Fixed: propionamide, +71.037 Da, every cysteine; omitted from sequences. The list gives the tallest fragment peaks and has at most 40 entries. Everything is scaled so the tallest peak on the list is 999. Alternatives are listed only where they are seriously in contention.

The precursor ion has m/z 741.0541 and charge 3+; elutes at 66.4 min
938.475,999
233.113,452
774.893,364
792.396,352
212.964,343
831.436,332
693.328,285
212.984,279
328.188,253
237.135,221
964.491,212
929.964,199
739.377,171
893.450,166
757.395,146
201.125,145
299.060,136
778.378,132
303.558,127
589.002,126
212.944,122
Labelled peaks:
m/z 201.125: int. VT
m/z 233.113: y2
m/z 237.135: b2
m/z 328.188: y3-18
m/z 693.328: b7
m/z 739.377: b15^2+
m/z 774.893: b16^2+
m/z 792.396: b8
m/z 831.436: b17^2+
m/z 893.450: b9
m/z 929.964: b19-17^2+
m/z 938.475: b19^2+
m/z 964.491: b10
Proposed sequence: HVGDLGNVTADKNGVAIVDIVD
P(correct): 0.90
Chemical formula: C95H157N27O34
Calculated mass: 2220.1386 Da
Precursor error: +0.8 ppm
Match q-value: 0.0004
Measured neutral mass: 2220.140 Da

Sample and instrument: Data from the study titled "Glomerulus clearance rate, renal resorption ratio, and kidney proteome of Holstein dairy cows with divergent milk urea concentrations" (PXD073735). Taxonomy: Bos taurus. Sample conditions: strain: German Holstein; material: kidney cortex and medulla; medium: total mixed ration, 15% crude protein. Protein cleavage by trypsin. What were the spectra measured on? Q Exactive HF.